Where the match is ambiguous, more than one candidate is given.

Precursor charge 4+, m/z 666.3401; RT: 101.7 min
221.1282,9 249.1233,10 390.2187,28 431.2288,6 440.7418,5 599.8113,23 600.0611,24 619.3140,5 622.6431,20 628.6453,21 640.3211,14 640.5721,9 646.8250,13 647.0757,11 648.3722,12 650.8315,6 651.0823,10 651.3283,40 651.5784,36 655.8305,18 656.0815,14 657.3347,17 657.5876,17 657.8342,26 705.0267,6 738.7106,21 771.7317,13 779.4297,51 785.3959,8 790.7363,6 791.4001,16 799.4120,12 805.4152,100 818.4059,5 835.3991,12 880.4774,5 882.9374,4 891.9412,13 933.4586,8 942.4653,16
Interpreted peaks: 779.4297 = y7, 390.2187 = y7++, 880.4774 = y8, 440.7418 = y8++, 705.0267 = y19+++, 738.7106 = y20+++, 771.7317 = y21+++, 805.4152 = y22+++, 249.1233 = b2, 835.3991 = b15++, 891.9412 = b16++, 942.4653 = b17++, 431.2288 = b4-H2O, 882.9374 = b16-H2O++, 933.4586 = b17-H2O++, 221.1282 = a2
Best candidate: TFTVTEKPEVIDASELTPAVTTYK + a sodium ion in place of a proton (+21.982 Da) (site open)
Match probability: 40%
Neutral mass: 2661.331 Da

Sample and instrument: Biological source: Mus musculus. Sample details: strain: mouse embryonic stem cells; material: nuclear extract; treatment: DSSO cross-linking; extract: anti-ARID1A immunoprecipitation, high-pH reversed-phase fractionated. The proteins underwent trypsin digestion. Spectra were recorded on Orbitrap Fusion Lumos using CID fragmentation.